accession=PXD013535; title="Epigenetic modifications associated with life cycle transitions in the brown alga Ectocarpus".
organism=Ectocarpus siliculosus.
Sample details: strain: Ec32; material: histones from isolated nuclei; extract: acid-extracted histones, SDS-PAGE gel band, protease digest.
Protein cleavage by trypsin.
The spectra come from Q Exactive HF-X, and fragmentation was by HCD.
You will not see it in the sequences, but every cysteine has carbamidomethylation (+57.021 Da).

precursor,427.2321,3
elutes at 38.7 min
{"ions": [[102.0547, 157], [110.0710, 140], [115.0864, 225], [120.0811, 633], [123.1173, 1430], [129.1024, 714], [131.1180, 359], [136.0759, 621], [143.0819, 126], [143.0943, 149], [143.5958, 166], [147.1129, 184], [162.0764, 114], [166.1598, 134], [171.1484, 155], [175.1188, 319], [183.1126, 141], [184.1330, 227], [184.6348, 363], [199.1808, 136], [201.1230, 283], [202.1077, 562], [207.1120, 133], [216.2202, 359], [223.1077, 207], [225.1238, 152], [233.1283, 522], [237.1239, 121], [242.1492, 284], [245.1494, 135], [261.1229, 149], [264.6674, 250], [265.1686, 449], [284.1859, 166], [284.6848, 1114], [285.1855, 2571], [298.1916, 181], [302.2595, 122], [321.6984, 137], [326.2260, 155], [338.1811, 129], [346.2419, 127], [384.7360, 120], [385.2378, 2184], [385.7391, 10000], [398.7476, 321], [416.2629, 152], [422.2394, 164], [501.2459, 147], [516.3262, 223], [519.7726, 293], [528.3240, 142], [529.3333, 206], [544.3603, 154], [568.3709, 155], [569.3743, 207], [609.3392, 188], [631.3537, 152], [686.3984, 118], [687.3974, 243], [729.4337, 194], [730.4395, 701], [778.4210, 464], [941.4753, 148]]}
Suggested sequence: LQPYFDGGVKR
Confidence: 90%
Other candidates: nothing close
Formula: C59H90N16O16 | Calculated mass: 1278.6721 Da | Cleavages seen: 6 of 10 | Source protein: Glyceraldehyde-3-phosphate dehydrogenase (Esi_0090_0074, D8LTZ6) | Observed mass: 1278.674 Da
What each peak is: y1+ at 175.1188; y5+ at 516.3262; y6+ at 631.3537; y7+ at 778.4210; y8+ at 941.4753; y9++ at 519.7726; b2+ at 242.1492; y2-NH3++ at 143.5958; b2-NH3+ at 225.1238; immonium F at 120.0811; immonium Y at 136.0759